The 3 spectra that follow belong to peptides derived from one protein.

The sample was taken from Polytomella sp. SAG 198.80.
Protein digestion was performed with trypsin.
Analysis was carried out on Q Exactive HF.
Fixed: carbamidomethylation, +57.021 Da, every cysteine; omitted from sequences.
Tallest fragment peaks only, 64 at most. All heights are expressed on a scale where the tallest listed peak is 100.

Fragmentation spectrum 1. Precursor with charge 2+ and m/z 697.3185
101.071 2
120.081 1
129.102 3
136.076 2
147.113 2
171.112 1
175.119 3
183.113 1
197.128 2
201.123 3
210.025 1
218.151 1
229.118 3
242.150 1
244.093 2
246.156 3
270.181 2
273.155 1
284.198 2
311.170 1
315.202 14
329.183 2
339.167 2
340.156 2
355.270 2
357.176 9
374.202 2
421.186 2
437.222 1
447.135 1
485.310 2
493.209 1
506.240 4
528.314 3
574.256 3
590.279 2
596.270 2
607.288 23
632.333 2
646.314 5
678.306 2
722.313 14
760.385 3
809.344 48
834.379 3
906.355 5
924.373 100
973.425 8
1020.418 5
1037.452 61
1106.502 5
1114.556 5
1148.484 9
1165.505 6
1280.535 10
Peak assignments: [(175.119, "y1"), (246.156, "y2"), (506.240, "y4"), (607.288, "y5"), (722.313, "y6"), (809.344, "y7"), (924.373, "y8"), (1037.452, "y9"), (1165.505, "y10"), (1280.535, "y11"), (229.118, "b2"), (357.176, "b3"), (1148.484, "b10"), (906.355, "y8-H2O"), (1020.418, "y9-NH3"), (574.256, "y10-H2O++"), (339.167, "b3-H2O"), (201.123, "a2"), (329.183, "a3"), (242.150, "internal QL"), (244.093, "internal DQ"), (101.071, "Imm-Q")]
Proposed peptide: LDQLDSDTMEAR (0.99)

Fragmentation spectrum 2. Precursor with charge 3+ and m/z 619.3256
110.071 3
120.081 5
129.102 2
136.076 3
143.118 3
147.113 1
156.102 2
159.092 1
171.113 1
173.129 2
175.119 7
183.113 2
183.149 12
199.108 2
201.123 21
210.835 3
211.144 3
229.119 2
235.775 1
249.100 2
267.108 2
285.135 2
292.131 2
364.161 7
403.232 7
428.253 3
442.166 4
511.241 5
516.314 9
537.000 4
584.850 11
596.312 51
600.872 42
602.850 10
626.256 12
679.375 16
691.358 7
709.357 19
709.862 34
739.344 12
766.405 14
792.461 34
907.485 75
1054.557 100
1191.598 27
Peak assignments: [(175.119, "y1"), (403.232, "y3"), (516.314, "y4"), (679.375, "y5"), (792.461, "y6"), (907.485, "y7"), (1054.557, "y8"), (596.312, "y9++"), (709.357, "y11++"), (229.119, "b2"), (201.123, "a2"), (183.149, "internal IP-CO"), (211.144, "internal IP"), (249.100, "internal EH-H2O"), (267.108, "internal EH"), (285.135, "internal HF"), (364.161, "internal PEH"), (626.256, "internal PEHFD"), (739.344, "internal PEHFDI"), (110.071, "Imm-H"), (120.081, "Imm-F"), (136.076, "Imm-Y")]
Proposed peptide: DIPIPEHFDIYLLDR (0.99)

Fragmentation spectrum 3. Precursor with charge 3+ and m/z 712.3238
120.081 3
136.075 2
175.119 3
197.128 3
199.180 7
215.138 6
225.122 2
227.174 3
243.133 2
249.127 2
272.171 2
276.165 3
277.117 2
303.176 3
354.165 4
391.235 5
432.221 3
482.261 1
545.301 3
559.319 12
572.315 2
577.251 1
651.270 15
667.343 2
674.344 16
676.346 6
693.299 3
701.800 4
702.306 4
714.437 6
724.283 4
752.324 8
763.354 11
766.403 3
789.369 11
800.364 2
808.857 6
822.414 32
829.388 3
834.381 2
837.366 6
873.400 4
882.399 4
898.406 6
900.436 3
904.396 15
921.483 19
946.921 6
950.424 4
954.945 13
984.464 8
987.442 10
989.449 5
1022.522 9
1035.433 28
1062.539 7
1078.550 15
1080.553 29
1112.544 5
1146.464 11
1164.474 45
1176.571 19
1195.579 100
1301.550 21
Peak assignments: [(175.119, "y1"), (303.176, "y2"), (432.221, "y3"), (545.301, "y4"), (674.344, "y5"), (789.369, "y6"), (904.396, "y7"), (1035.433, "y8"), (1164.474, "y9"), (1301.550, "y10"), (651.270, "y10++"), (701.800, "y11++"), (752.324, "y12++"), (808.857, "y13++"), (882.399, "y14++"), (946.921, "y15++"), (243.133, "b2"), (1146.464, "y9-H2O"), (693.299, "y11-NH3++"), (800.364, "y13-NH3++"), (873.400, "y14-H2O++"), (225.122, "b2-H2O"), (354.165, "b3-H2O"), (215.138, "a2"), (120.081, "Imm-F"), (702.306, "y11++ M+1")]
Proposed peptide: ELEFLTTHEMDDEIEQR (0.99)

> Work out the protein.
ABC transporter domain-containing protein (PPAR00522_LOCUS21, A0A7S0UIB1, Polytomella parva).

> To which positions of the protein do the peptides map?
DIPIPEHFDIYLLDR (122-136), ELEFLTTHEMDDEIEQR (162-178), LDQLDSDTMEAR (186-197).

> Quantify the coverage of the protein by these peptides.
Covered: 44 of 389 residues = 11%.